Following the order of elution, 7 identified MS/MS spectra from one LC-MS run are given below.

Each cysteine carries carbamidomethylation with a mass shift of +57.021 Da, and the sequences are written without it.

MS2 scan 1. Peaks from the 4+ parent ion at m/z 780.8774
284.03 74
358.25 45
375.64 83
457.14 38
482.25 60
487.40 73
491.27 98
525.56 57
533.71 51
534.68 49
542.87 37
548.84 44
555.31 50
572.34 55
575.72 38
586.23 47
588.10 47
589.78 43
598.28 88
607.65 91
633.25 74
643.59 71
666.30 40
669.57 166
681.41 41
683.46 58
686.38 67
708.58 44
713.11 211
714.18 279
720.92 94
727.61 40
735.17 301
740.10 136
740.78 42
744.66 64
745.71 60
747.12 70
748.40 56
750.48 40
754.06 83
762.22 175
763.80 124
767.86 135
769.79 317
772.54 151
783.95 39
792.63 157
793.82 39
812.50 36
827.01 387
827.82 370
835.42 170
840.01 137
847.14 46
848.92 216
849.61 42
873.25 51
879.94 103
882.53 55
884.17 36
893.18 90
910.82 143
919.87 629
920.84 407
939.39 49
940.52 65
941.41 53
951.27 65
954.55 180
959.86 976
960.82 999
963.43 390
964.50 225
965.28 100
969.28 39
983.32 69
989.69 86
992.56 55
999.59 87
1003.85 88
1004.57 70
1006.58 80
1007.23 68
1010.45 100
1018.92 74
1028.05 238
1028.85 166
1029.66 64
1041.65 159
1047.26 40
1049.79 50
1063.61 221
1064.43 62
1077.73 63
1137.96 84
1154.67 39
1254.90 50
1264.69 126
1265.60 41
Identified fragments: 572.34 = y4 | 669.57 = y11^2 | 713.11 = y12^2 | 769.79 = y13^2 | 827.01 = y14^2 | 919.87 = y15^2 | 963.43 = y16^2 | 1028.05 = y17^2 | 1063.61 = y18^2 | 959.86 = y26^3 | 358.25 = b4 | 586.23 = b6 | 714.18 = b7 | 882.53 = b9 | 598.28 = b12^2 | 735.17 = b14^2 | 792.63 = b15^2 | 848.92 = b16^2 | 555.31 = y4-NH3 | 1264.69 = b13-H2O | 840.01 = b16-H2O^2 or y22-H2O^3
Proposed sequence: NEGGEVKPALAESWDISDDGLTYTFHLR (almost certain, 99%)
Share of listed intensity explained: 40%
Bond coverage: 14 of 27

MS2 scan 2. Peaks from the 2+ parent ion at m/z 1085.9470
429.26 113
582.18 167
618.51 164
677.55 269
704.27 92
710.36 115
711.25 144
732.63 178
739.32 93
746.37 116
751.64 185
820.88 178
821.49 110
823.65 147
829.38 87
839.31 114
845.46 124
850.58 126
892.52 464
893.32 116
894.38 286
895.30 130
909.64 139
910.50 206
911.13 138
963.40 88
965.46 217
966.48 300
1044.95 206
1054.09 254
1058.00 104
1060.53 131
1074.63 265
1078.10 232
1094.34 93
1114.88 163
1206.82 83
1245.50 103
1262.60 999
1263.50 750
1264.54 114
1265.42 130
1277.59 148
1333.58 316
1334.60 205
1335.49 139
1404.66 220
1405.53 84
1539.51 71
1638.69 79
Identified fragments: 710.36 = y6 | 894.38 = y8 | 965.46 = y9 | 1094.34 = y10 | 1262.60 = y12 | 1333.58 = y13 | 1404.66 = y14 | 746.37 = y15^2 | 1638.69 = y16 | 1277.59 = b13 | 1245.50 = y12-NH3 | 429.26 = b4-NH3 | 821.49 = b8-NH3 | 892.52 = b9-NH3 | 1060.53 = b11-NH3 | 739.32 = a7 | 895.30 = y8 M+1 | 1263.50 = y12 M+1 | 1334.60 = y13 M+1 | 1405.53 = y14 M+1
Proposed sequence: QVM(ox)ASM(ox)SAAPAEAPSCACGDK (highly likely, 90%)
Share of listed intensity explained: 50%
Bond coverage: 9 of 20
Protein's organism: Eubacterium limosum

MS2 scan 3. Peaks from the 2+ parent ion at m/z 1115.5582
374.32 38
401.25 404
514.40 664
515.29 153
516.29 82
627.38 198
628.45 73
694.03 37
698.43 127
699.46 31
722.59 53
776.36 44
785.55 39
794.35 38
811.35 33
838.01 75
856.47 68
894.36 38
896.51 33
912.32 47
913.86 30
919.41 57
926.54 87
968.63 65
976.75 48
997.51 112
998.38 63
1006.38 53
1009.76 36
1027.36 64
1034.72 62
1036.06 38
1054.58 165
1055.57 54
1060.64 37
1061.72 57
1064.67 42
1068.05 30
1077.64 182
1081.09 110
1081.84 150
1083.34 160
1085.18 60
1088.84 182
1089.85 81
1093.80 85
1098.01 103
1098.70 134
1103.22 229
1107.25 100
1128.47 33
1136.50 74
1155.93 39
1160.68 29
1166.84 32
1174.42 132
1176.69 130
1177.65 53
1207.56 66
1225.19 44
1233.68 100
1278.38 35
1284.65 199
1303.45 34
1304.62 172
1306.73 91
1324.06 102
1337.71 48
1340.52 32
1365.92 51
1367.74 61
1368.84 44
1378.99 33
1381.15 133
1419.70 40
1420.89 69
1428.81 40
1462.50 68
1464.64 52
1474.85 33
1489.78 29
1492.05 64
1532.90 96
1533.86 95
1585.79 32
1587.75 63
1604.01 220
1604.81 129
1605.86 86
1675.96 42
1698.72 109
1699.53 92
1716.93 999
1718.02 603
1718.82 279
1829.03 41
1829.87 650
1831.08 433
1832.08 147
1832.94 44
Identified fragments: 401.25 = y3 | 514.40 = y4 | 627.38 = y5 | 698.43 = y6 | 811.35 = y7 | 926.54 = y8 | 997.51 = y9 | 1054.58 = y10 | 1176.69 = b10 | 1233.68 = b11 | 1304.62 = b12 | 1419.70 = b13 | 1532.90 = b14 | 1604.01 = b15 | 1716.93 = b16 | 1829.87 = b17 | 785.55 = b7-H2O | 1585.79 = b15-H2O | 1698.72 = b16-H2O | 515.29 = y4 M+1 | 628.45 = y5 M+1 | 699.46 = y6 M+1 | 998.38 = y9 M+1 | 1055.57 = y10 M+1 | 1177.65 = b10 M+1 | 1533.86 = b14 M+1 | 1699.53 = b16-H2O M+1 | 1718.02 = b16 M+1
Proposed sequence: DINMETVMELGADLAILPER (highly likely, 90%)
Share of listed intensity explained: 50%
Bond coverage: 8 of 19

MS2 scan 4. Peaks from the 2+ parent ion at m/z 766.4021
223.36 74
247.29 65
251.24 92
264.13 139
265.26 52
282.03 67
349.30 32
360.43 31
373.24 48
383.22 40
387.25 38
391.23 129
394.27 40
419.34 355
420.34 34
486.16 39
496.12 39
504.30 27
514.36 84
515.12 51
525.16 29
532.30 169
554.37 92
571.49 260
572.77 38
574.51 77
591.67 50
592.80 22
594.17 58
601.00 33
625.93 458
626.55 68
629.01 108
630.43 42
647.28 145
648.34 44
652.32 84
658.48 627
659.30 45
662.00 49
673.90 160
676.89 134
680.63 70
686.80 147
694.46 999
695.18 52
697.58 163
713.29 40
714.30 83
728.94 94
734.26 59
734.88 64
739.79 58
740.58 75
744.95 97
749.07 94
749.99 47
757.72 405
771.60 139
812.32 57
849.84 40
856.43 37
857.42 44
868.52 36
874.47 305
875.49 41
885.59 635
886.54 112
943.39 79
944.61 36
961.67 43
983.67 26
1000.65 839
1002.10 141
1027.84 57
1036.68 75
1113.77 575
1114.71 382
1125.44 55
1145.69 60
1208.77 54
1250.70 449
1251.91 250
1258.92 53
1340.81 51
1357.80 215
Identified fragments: 387.25 = y3 | 571.49 = y5 | 658.48 = y6 | 771.60 = y7 | 885.59 = y8 | 1000.65 = y9 | 1113.77 = y10 | 1250.70 = y11 | 625.93 = y11^2 | 694.46 = y12^2 | 419.34 = b4 | 532.30 = b5 | 647.28 = b6 | 874.47 = b8 | 961.67 = b9 | 1145.69 = b11 | 1357.80 = b13 | 554.37 = y5-NH3 | 868.52 = y8-NH3 | 983.67 = y9-NH3 | 264.13 = b3-H2O | 514.36 = b5-H2O | 856.43 = b8-H2O | 857.42 = b8-NH3 | 1340.81 = b13-NH3 | 391.23 = a4 | 504.30 = a5 | 757.72 = precursor-H2O^2 | 420.34 = b4 M+1 | 648.34 = b6 M+1 | 659.30 = y6 M+1 | 875.49 = b8 M+1 | 886.54 = y8 M+1 | 1114.71 = y10 M+1
Proposed sequence: SGHHIDNLSPSIVR (almost certain, 99%)
Share of listed intensity explained: 69%
Bond coverage: 10 of 13

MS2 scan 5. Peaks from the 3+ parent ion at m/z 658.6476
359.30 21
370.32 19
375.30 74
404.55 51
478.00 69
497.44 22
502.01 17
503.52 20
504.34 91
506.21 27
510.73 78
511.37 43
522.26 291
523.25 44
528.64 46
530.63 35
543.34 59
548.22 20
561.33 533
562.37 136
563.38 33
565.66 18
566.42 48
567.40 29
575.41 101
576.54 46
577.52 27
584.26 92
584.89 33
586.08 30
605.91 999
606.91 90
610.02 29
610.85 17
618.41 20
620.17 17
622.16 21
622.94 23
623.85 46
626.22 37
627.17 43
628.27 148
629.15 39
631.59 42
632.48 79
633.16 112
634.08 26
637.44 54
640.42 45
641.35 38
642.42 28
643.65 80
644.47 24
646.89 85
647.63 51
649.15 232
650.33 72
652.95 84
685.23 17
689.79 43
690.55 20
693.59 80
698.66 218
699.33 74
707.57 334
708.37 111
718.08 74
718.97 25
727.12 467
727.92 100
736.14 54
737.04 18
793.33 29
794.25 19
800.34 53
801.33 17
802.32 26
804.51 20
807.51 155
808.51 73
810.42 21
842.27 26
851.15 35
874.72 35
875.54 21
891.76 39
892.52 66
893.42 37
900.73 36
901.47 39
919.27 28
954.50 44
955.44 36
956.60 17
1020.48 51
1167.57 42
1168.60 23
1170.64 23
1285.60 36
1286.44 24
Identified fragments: 375.30 = y3 | 504.34 = y4 | 561.33 = y5 | 807.51 = y7 | 954.50 = y8 | 1170.64 = y10 | 727.12 = y13^2 | 359.30 = b3 | 522.26 = b4 | 1020.48 = b9 | 1167.57 = b10 | 584.26 = b10^2 | 707.57 = b12^2 | 543.34 = y5-H2O | 575.41 = b10-H2O^2 | 652.95 = precursor-H2O^3 | 523.25 = b4 M+1 | 562.37 = y5 M+1 | 1168.60 = b10 M+1
Proposed sequence: KETYPANDTM(ox)FVGETVR (almost certain, 99%)
Share of listed intensity explained: 36%
Bond coverage: 8 of 16

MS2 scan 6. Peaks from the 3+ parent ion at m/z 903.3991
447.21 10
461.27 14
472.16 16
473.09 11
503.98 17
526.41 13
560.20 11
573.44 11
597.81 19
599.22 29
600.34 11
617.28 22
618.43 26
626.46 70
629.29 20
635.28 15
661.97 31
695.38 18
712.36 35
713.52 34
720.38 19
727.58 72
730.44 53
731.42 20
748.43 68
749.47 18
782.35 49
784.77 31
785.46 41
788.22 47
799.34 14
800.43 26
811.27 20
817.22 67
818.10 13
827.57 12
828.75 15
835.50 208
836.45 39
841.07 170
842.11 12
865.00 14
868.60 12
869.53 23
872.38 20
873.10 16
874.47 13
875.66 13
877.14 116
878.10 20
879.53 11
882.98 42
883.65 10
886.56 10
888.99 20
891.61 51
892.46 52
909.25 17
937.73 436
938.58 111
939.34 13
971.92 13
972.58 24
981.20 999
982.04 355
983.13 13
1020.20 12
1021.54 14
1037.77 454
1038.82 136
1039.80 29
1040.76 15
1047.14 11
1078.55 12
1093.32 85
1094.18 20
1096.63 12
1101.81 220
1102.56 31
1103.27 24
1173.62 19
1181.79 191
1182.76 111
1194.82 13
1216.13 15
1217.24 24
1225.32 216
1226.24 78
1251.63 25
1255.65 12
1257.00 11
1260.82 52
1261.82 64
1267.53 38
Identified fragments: 1251.63 = y12 | 626.46 = y12^2 | 661.97 = y13^2 | 727.58 = y14^2 | 937.73 = y18^2 | 981.20 = y19^2 | 1037.77 = y20^2 | 1101.81 = y21^2 | 1225.32 = y23^2 | 1260.82 = y24^2 | 841.07 = y24^3 | 748.43 = b7 | 892.46 = b9 | 1267.53 = b25^2 | 617.28 = b6-H2O | 730.44 = b7-H2O | 835.50 = b8 or y16^2 | 1181.79 = y22^2 or b23^2 | 749.47 = b7 M+1
Proposed sequence: TSASCQISGFTDMAGGMSFRPTAGDR (almost certain, 99%)
Share of listed intensity explained: 58%
Bond coverage: 11 of 25

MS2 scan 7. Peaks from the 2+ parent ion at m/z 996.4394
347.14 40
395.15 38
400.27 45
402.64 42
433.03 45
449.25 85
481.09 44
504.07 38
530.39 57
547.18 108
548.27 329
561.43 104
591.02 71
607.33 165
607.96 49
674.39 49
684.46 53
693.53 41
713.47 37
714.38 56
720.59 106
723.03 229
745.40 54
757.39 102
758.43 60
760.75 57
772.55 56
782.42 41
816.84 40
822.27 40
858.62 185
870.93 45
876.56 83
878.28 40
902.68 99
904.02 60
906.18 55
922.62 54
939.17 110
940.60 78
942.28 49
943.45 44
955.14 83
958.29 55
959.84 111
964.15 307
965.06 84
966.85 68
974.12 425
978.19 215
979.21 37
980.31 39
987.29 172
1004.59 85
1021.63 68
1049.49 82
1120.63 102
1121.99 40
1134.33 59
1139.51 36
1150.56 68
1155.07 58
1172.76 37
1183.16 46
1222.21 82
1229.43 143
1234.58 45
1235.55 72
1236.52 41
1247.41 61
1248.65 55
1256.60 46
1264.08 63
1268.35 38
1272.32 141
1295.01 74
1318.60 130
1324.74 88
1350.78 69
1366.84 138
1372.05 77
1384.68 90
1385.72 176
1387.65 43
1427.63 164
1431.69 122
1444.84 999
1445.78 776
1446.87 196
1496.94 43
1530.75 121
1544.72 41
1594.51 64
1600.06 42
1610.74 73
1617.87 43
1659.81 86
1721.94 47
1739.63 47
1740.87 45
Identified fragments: 561.43 = y5 | 674.39 = y6 | 745.40 = y7 | 858.62 = y8 | 1021.63 = y9 | 1366.84 = y12 | 1610.74 = y14 | 939.17 = y16^2 | 713.47 = b6 | 1318.60 = b11 | 1431.69 = b12 | 1530.75 = b13 | 1659.81 = b14 | 1004.59 = y9-NH3 | 1721.94 = y15-H2O | 987.29 = precursor-H2O^2
Proposed sequence: DHEDESEEYLALVEDAK (almost certain, 99%)
Share of listed intensity explained: 16%
Bond coverage: 11 of 16
Protein's organism: Eubacterium limosum

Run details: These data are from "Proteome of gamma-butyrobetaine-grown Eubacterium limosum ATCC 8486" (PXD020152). Derived from Eubacterium limosum. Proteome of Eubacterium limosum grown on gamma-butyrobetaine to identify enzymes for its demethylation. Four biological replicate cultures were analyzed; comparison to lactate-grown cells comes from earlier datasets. Experimental condition: strain: ATCC 8486; genome: CP019962.1; material: cells; treatment: gamma-butyrobetaine as growth substrate; dose: 50 mM; medium: defined anaerobic low salt medium. The peptides result from digestion with trypsin. Which instrument? Orbitrap Fusion. Fragment masses are of low resolution, good to about 0.5 m/z.